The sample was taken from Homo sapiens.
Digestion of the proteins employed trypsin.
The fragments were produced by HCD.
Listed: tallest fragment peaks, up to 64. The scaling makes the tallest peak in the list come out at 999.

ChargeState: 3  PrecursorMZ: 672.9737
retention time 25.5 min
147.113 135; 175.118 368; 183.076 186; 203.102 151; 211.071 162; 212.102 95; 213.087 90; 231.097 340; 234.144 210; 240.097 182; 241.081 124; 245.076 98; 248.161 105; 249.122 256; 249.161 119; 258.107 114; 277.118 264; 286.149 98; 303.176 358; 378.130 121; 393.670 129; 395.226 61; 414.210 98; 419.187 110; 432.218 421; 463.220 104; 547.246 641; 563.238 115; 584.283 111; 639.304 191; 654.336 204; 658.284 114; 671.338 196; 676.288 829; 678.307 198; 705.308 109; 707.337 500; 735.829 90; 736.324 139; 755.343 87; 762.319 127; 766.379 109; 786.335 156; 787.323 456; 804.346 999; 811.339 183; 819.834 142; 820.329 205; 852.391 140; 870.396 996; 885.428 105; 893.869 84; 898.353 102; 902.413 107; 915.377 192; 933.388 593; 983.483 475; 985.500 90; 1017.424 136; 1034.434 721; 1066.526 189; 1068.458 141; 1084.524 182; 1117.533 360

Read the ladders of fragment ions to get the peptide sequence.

From precursor m/z 672.9737 and charge 3+, the neutral mass comes to 2015.899 Da.

y ions: C-terminus first, starting mass water plus a proton (19.018):
y1 175.118: +156.100 = R
y2 303.176: +128.058 = Q
y3 432.218: +129.042 = E
y4 547.246: +115.028 = D
y5 676.288: +129.042 = E
y6 804.346: +128.058 = Q
y7 933.388: +129.042 = E
y8 1034.434: +101.046 = T
From: last y ion; to: whole peptide (MH+); difference: 982.47 = an unread stretch

The b series goes from the N-terminus, and its starting value is a proton (1.007):
b ion 707.337: +706.330 = an unread stretch
b ion 870.396: +163.059 = Y
b ion 983.483: +113.087 = L/I
b ion 1084.524: +101.041 = T

These steps get as far as <gap 706.330>YLTEQEDEQR, leaving the gaps open. Mass does not tell L from I, so L stands for either.

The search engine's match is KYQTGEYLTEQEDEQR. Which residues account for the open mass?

706.330: KYQTGE, 706.329 by calculation
Whole peptide: calculated 2015.907 Da, measured 2015.899.

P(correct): 99%
Assigned peaks: y1 175.118, internal TE-CO 203.102, internal TE-H2O 213.087, internal TE 231.097, internal EQ-H2O 240.097, internal ED 245.076, internal EQ 258.107, y2-NH3 286.149, y2 303.176, y6-H2O++ 393.670, y3-H2O 414.210, y3 432.218, internal GEYL 463.220, y4 547.246, y5 676.288, b6 707.337, y6-H2O 786.335, y6-NH3 787.323, y6 804.346, b7-H2O 852.391, b7 870.396, y7-H2O 915.377, y7 933.388, b8 983.483, y8 1034.434, b9-H2O 1066.526, b9 1084.524